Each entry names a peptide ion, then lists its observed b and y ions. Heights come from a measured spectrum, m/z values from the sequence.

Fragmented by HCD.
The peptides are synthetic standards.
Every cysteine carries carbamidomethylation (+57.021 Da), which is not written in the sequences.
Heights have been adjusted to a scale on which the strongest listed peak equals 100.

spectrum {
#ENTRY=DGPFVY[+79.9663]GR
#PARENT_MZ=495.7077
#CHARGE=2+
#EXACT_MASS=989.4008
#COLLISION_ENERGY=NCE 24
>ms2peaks
173.06 | 2 b(2); 232.14 | 4 y(2); 270.11 | 7 b(3); 361.16 | 1 y(5)++; 409.68 | 100 y(6)++;
417.18 | 6 b(4); 438.19 | 10 y(7)++; 475.17 | 45 y(3); 516.25 | 5 b(5); 574.24 | 39 y(4);
721.31 | 23 y(5); 818.36 | 4 y(6)
}

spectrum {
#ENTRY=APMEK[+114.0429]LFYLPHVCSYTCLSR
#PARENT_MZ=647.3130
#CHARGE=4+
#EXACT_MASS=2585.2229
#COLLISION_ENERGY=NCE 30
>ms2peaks
169.10 | 9 b(2); 175.12 | 6 y(1); 262.15 | 11 y(2); 268.14 | 5 y(4)++; 318.66 | 5 y(5)++;
375.24 | 17 y(3); 392.70 | 2 b(6)++; 429.18 | 7 b(4); 466.24 | 4 b(7)++; 535.27 | 37 y(4);
547.77 | 2 b(8)++; 636.31 | 35 y(5); 639.31 | 2 y(15)+++; 641.79 | 27 y(10)++; 671.32 | 10 b(5);
690.31 | 100 y(11)++; 720.02 | 2 y(16)+++; 721.37 | 2 b(11)++; 746.86 | 20 y(12)++; 770.90 | 2 b(12)++;
784.40 | 19 b(6); 799.38 | 5 y(6); 828.39 | 39 y(13)++; 839.07 | 4 y(19)+++; 850.92 | 4 b(13)++;
886.41 | 11 y(7); 894.43 | 10 b(14)++; 901.92 | 24 y(14)++; 931.47 | 6 b(7); 958.46 | 6 y(15)++;
975.97 | 4 b(15)++; 1026.49 | 2 b(16)++; 1046.44 | 21 y(8); 1094.53 | 4 b(8); 1145.51 | 12 y(9);
1282.57 | 3 y(10); 1379.62 | 8 y(11)
}

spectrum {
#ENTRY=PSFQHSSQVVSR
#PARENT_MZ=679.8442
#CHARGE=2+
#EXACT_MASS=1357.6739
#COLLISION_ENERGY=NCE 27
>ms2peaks
175.12 | 13 y(1); 185.09 | 7 b(2); 262.15 | 17 y(2); 332.16 | 12 b(3); 361.22 | 12 y(3);
450.24 | 12 y(8)++; 460.22 | 25 b(4); 460.29 | 7 y(4); 514.27 | 7 y(9)++; 587.80 | 60 y(10)++;
597.28 | 26 b(5); 631.32 | 56 y(11)++; 675.38 | 25 y(6); 684.31 | 13 b(6); 762.41 | 72 y(7);
899.47 | 100 y(8); 998.47 | 5 b(9); 1027.53 | 32 y(9)
}

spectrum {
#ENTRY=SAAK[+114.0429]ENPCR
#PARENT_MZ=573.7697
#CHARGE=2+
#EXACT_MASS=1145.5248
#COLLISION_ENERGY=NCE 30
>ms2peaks
159.08 | 24 b(2); 175.12 | 15 y(1); 432.20 | 60 y(3); 459.22 | 35 y(6)++; 472.25 | 18 b(4);
494.74 | 57 y(7)++; 530.25 | 13 y(8)++; 546.25 | 53 y(4); 675.29 | 100 y(5); 715.34 | 11 b(6);
917.43 | 29 y(6); 988.46 | 37 y(7)
}

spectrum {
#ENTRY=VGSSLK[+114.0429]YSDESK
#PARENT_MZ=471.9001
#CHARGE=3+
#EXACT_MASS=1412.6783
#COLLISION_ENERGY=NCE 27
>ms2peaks
147.11 | 5 y(1); 157.10 | 16 b(2); 234.14 | 23 y(2); 244.13 | 3 b(3); 331.16 | 2 b(4);
343.70 | 2 b(6)++; 363.19 | 10 y(3); 364.66 | 4 y(6)++; 444.25 | 7 b(5); 478.21 | 15 y(4);
485.73 | 20 y(7)++; 542.27 | 16 y(8)++; 565.25 | 61 y(5); 585.79 | 14 y(9)++; 629.30 | 28 y(10)++;
657.81 | 42 y(11)++; 686.38 | 8 b(6); 728.31 | 100 y(6); 849.45 | 1 b(7); 970.45 | 23 y(7);
1083.53 | 4 y(8); 1170.56 | 2 y(9)
}

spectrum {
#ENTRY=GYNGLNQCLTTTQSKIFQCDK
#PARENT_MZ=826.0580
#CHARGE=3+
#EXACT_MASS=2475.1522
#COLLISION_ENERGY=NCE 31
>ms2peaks
147.11 | 15 y(1); 221.09 | 26 b(2); 262.14 | 5 y(2); 335.14 | 8 b(3); 392.16 | 24 b(4);
422.17 | 38 y(3); 513.26 | 5 y(8)++; 550.23 | 21 y(4); 627.81 | 7 y(10)++; 678.33 | 28 y(11)++;
697.30 | 46 y(5); 728.86 | 42 y(12)++; 785.40 | 36 y(13)++; 810.38 | 33 y(6); 865.42 | 57 y(14)++;
929.45 | 34 y(15)++; 938.48 | 6 y(7); 986.47 | 100 y(16)++; 1025.51 | 41 y(8); 1043.01 | 16 y(17)++;
1071.52 | 45 y(18)++; 1128.54 | 14 y(19)++; 1153.57 | 16 y(9); 1254.61 | 29 y(10); 1355.66 | 28 y(11);
1456.71 | 35 y(12); 1569.79 | 12 y(13)
}

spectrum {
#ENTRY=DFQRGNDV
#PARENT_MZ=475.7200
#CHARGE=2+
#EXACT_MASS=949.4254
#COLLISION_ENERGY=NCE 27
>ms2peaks
118.09 | 24 y(1); 233.11 | 29 y(2); 263.10 | 27 b(2); 344.67 | 1 y(6)++; 359.67 | 9 b(6)++;
404.18 | 1 y(4); 417.18 | 18 b(7)++; 547.26 | 20 b(4); 560.28 | 30 y(5); 604.28 | 8 b(5);
688.34 | 100 y(6); 718.33 | 42 b(6); 833.35 | 88 b(7)
}

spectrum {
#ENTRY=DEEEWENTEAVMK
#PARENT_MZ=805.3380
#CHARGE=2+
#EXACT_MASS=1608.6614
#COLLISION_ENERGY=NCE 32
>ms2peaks
147.11 | 25 y(1); 245.08 | 100 b(2); 278.15 | 37 y(2); 374.12 | 55 b(3); 377.22 | 19 y(3);
448.26 | 28 y(4); 503.16 | 22 b(4); 554.26 | 3 y(9)++; 577.30 | 13 y(5); 678.35 | 19 y(6);
689.24 | 9 b(5); 792.39 | 42 y(7); 818.28 | 4 b(6); 921.43 | 66 y(8); 1107.51 | 72 y(9);
1236.56 | 25 y(10); 1365.60 | 13 y(11)
}

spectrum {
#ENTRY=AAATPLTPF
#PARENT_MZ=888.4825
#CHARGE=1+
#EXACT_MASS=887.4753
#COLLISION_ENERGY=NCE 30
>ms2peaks
143.08 | 16 b(2); 214.12 | 23 b(3); 263.14 | 100 y(2); 315.17 | 37 b(4); 364.19 | 53 y(3);
525.30 | 51 b(6); 574.32 | 47 y(5); 626.35 | 37 b(7); 723.40 | 37 b(8)
}

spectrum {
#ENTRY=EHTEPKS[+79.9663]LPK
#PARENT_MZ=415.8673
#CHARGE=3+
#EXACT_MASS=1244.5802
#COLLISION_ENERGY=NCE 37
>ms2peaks
147.11 | 38 y(1); 244.17 | 100 y(2); 267.11 | 58 b(2); 357.25 | 9 y(3); 368.16 | 25 b(3);
375.20 | 10 y(6)++; 497.20 | 11 b(4); 749.40 | 3 y(6)
}

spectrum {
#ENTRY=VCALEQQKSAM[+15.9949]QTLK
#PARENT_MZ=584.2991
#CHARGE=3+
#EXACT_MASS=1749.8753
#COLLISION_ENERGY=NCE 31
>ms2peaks
147.11 | 7 y(1); 260.11 | 27 b(2); 260.20 | 3 y(2); 331.14 | 10 b(3); 361.24 | 4 y(3);
489.30 | 2 y(4); 525.78 | 1 y(9)++; 589.81 | 5 y(10)++; 631.80 | 1 b(11)++; 636.34 | 3 y(5);
654.33 | 20 y(11)++; 707.38 | 4 y(6); 710.88 | 32 y(12)++; 746.40 | 100 y(13)++; 794.41 | 36 y(7);
826.41 | 60 y(14)++; 922.50 | 8 y(8); 1050.56 | 5 y(9); 1178.62 | 1 y(10)
}

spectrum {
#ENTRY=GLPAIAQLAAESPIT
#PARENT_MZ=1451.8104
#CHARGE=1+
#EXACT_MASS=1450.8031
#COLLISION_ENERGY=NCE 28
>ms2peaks
268.17 | 2 b(3); 330.20 | 9 y(3); 339.20 | 8 b(4); 417.23 | 4 y(4); 452.29 | 19 b(5);
523.32 | 19 b(6); 546.28 | 2 y(5); 617.31 | 2 y(6); 651.38 | 34 b(7); 688.35 | 6 y(7);
764.47 | 72 b(8); 801.44 | 8 y(8); 835.50 | 74 b(9); 906.54 | 62 b(10); 929.49 | 6 y(9);
1000.53 | 5 y(10); 1035.58 | 82 b(11); 1122.62 | 100 b(12); 1219.67 | 6 b(13); 1281.70 | 14 y(13);
1332.75 | 15 b(14)
}

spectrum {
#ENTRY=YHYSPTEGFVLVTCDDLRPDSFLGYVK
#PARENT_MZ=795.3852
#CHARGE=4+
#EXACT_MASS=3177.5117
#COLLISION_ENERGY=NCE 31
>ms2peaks
147.11 | 27 y(1); 246.18 | 18 y(2); 301.13 | 17 b(2); 464.19 | 10 b(3); 466.27 | 14 y(4);
468.20 | 17 b(8)++; 541.73 | 22 b(9)++; 551.22 | 14 b(4); 562.27 | 8 y(14)+++; 579.35 | 5 y(5);
591.27 | 9 b(10)++; 647.86 | 24 y(11)++; 705.37 | 12 y(12)++; 762.89 | 11 y(13)++; 813.45 | 12 y(7);
842.90 | 28 y(14)++; 878.37 | 10 b(7); 893.43 | 100 y(15)++; 935.39 | 58 b(8); 942.96 | 87 y(16)++;
999.50 | 72 y(17)++; 1025.53 | 9 y(9); 1049.04 | 21 y(18)++; 1082.46 | 67 b(9); 1181.53 | 37 b(10);
1183.54 | 5 b(20)++
}

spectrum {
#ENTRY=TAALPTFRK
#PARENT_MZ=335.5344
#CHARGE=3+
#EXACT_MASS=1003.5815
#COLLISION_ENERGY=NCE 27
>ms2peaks
147.11 | 2 y(1); 173.09 | 15 b(2); 244.13 | 6 b(3); 303.21 | 1 y(2); 324.70 | 100 y(5)++;
357.21 | 2 b(4); 381.24 | 12 y(6)++; 416.76 | 5 y(7)++; 450.28 | 11 y(3); 452.27 | 6 y(8)++;
551.33 | 21 y(4); 648.38 | 81 y(5); 761.47 | 3 y(6)
}